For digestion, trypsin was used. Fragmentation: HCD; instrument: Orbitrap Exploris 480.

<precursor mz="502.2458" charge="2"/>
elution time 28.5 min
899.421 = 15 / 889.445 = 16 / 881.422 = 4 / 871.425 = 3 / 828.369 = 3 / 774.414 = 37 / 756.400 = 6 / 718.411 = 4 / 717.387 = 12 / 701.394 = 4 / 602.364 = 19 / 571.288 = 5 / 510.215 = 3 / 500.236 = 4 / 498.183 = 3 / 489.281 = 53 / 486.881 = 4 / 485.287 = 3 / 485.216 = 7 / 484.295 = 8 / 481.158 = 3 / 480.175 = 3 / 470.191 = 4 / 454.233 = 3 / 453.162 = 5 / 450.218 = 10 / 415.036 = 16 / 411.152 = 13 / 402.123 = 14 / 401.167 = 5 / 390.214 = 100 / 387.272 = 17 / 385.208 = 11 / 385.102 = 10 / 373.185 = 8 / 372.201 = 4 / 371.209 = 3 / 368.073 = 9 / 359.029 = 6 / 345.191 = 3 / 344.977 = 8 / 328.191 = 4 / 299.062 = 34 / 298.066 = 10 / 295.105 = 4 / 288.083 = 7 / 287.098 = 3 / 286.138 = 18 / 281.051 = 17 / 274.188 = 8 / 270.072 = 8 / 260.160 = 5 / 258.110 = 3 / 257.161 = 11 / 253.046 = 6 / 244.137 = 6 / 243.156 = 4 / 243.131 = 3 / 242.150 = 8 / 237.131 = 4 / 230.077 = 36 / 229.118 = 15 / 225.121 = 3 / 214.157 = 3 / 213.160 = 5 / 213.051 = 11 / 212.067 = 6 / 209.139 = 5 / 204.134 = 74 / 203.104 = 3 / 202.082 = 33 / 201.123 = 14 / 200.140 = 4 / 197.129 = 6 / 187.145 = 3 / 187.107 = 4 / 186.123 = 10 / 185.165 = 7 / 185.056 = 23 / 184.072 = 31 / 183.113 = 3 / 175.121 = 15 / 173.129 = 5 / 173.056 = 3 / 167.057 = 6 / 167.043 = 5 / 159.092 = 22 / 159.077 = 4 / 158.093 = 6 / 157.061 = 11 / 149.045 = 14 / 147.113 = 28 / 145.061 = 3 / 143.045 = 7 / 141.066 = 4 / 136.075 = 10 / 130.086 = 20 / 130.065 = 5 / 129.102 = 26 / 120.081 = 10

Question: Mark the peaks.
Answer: y1 (147.113), y2 (204.134), y3 (390.214), y4 (489.281), y5 (602.364), y6 (717.387), y7 (774.414), y8 (889.445), b2 (230.077), b3 (287.098), b4 (402.123), y1-18 (129.102), y1-17 (130.086), y2-18 (186.123), y2-17 (187.107), y3-18 (372.201), y3-17 (373.185), y7-18 (756.400), y8-18 (871.425), b2-18 (212.067), b2-17 (213.051), b3-17 (270.072), b4-17 (385.102), b5-17 (498.183), a2 (202.082), internal DG-28 (145.061), internal DG (173.056), internal IV-28 (185.165), internal DI-28 (201.123), internal IV (213.160), internal DI (229.118), internal GDI (286.138), internal DGD (288.083), internal GDIV (385.208), internal DGDI (401.167), imm W (159.092)

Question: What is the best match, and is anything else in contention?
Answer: NDGDIVWGK (99%)

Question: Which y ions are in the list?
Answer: y1, y2, y3, y4, y5, y6, y7 and y8.

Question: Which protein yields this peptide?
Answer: Maltase-glucoamylase (MGAM, O43451), residues 1345 to 1353.

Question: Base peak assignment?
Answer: The peak at m/z 390.214 is assigned to y3, which represents the last 3 residues (WGK), charge 1+.